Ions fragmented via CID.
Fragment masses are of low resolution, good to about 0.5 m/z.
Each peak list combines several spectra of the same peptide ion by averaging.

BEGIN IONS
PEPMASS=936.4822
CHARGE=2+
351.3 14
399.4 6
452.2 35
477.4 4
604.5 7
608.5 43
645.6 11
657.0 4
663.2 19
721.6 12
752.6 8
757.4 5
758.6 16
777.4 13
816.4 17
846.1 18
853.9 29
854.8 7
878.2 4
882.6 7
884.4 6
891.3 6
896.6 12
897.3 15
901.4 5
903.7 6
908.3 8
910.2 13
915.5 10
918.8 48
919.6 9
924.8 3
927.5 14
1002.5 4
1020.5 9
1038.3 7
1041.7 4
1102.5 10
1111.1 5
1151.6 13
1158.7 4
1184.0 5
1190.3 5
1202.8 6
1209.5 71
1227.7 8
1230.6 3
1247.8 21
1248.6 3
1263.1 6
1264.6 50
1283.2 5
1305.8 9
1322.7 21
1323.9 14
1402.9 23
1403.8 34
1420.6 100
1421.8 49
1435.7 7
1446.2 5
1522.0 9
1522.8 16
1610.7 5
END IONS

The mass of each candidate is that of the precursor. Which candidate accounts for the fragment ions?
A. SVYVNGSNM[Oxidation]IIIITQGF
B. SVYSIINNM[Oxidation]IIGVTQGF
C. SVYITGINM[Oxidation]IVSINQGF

(B)
Looking at matched b and y ions, we get 5 for A, 16 for B and 3 for C.

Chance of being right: 99%
Annotation: 351.3 -> y_3 | 452.2 -> y_4 | 608.5 -> y_6 | 663.2 -> b_6 | 721.6 -> y_7 | 777.4 -> b_7 | 816.4 -> y_8-H2O | 891.3 -> b_8 | 927.5 -> p-H2O²⁺ | 1020.5 -> b_9-H2O | 1038.3 -> b_9 | 1151.6 -> b_10 | 1209.5 -> y_11 | 1247.8 -> b_11-NH3 | 1264.6 -> b_11 | 1322.7 -> y_12 | 1402.9 -> b_13-H2O | 1403.8 -> b_13-NH3 | 1420.6 -> b_13 | 1435.7 -> y_13 | 1522.0 -> b_14 | 1522.8 -> y_14